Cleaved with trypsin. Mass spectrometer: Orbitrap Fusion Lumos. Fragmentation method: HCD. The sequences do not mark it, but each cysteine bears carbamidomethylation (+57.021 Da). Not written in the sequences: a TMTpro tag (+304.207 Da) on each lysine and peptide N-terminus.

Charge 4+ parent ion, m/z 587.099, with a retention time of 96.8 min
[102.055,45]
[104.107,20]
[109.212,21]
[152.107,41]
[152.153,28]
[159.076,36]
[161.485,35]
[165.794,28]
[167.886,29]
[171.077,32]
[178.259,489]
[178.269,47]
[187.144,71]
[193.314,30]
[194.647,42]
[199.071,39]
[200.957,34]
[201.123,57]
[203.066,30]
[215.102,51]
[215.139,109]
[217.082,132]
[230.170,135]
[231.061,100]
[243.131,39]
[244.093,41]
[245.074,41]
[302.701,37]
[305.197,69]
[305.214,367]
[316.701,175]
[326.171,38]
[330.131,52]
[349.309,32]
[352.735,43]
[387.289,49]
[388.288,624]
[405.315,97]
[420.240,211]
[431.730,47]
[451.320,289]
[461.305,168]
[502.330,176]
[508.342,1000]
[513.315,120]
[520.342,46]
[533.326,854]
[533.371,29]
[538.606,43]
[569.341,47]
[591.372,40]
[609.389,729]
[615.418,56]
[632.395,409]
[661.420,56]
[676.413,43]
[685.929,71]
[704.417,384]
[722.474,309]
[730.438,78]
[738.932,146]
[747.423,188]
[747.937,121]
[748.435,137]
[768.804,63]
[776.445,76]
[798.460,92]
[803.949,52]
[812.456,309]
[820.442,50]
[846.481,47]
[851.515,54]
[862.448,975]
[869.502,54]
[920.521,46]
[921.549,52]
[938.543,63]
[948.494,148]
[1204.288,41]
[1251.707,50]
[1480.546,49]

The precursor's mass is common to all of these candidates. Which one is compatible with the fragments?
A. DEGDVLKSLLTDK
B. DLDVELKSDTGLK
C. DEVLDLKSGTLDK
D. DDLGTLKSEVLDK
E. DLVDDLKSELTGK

Candidate E. A count of matched b and y ions gives 2 for A, 6 for B, 2 for C, 3 for D and 16 for E.

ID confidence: almost certain, 99%
Ion assignments: 102.055: immonium E; 159.076: int(TG); 187.144: int(LT-CO); 199.071: int(SE-H2O); 203.066: int(DD-CO); 215.102: int(VD); 215.139: int(LT); 217.082: int(SE); 231.061: int(DD); 305.197: y3++; 305.214: whole tag; 330.131: int(VDD); 352.735: y4-H2O++; 420.240: b1; 451.320: y1; 502.330: int(KS-H2O); 508.342: y2; 520.342: int(KS); 533.326: b2; 609.389: y3; 632.395: b3; 661.420: int(DLK); 685.929: y7++; 704.417: b7++; 722.474: y4; 738.932: b8-H2O++; 747.423: b4; 747.937: b8++; 748.435: b8++ iso1; 776.445: int(DDLK); 803.949: b9-NH3++; 812.456: b9++; 851.515: y5; 862.448: b5; 938.543: y6